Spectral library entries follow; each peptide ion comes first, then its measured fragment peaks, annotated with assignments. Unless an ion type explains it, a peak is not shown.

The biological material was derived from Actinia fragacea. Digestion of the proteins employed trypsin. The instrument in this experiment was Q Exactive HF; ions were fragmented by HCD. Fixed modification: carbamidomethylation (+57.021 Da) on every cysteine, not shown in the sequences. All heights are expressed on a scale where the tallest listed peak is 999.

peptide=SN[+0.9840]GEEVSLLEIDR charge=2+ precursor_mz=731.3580
```
#1 (102.0557, 89) "immonium E"
#2 (175.1193, 371) "y1"
#3 (203.0667, 100) "b2"
#4 (242.0776, 59) "b3-H2O"
#5 (260.0883, 95) "b3"
#6 (290.1464, 88) "y2"
#7 (302.0982, 113) "int. N[+0.9840]GE"
#8 (361.1355, 52) "a4"
#9 (371.1188, 115) "b4-H2O"
#10 (389.1303, 112) "b4"
#11 (403.2301, 166) "y3"
#12 (431.1411, 73) "int. N[+0.9840]GEE"
#13 (500.1629, 172) "b5-H2O"
#14 (518.1743, 74) "b5"
#15 (532.2726, 220) "y4"
#16 (589.2457, 77) "a6"
#17 (599.2295, 57) "b6-H2O"
#18 (617.2413, 60) "b6"
#19 (645.3559, 283) "y5"
#20 (758.4399, 184) "y6"
#21 (845.4722, 999) "y7"
#22 (944.5408, 538) "y8"
#23 (1073.5831, 354) "y9"
#24 (1202.6248, 79) "y10"
#25 (1259.6472, 97) "y11"
```
Estimated probability: 0.98

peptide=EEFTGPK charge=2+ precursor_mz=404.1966
```
#1 (102.0548, 154) "a1"
#2 (120.0805, 999) "immonium F"
#3 (127.0862, 69) "int. GP-CO"
#4 (129.1018, 326) "y1-H2O"
#5 (130.0859, 144) "y1-NH3"
#6 (131.0810, 32) "int. TG-CO"
#7 (141.0652, 24) "int. TG-H2O"
#8 (147.1121, 264) "y1"
#9 (155.0807, 121) "int. GP"
#10 (159.0757, 25) "int. TG"
#11 (221.1273, 86) "int. FT-CO"
#12 (226.1539, 82) "y2-H2O"
#13 (231.0966, 107) "a2"
#14 (231.1119, 62) "int. FT-H2O"
#15 (241.0809, 140) "b2-H2O"
#16 (244.1644, 284) "y2"
#17 (249.1218, 64) "int. FT"
#18 (256.1285, 24) "int. TGP"
#19 (259.0911, 32) "b2"
#20 (266.1482, 23) "y5-H2O^2"
#21 (275.1541, 46) "y5^2"
#22 (283.1757, 30) "y3-H2O"
#23 (301.1854, 678) "y3"
#24 (384.2225, 36) "y4-H2O"
#25 (402.2326, 460) "y4"
#26 (489.1946, 37) "b4-H2O"
#27 (531.2888, 74) "y5-H2O"
#28 (549.3000, 467) "y5"
#29 (660.3325, 37) "y6-H2O"
#30 (678.3409, 55) "y6"
```
Estimated probability: 0.99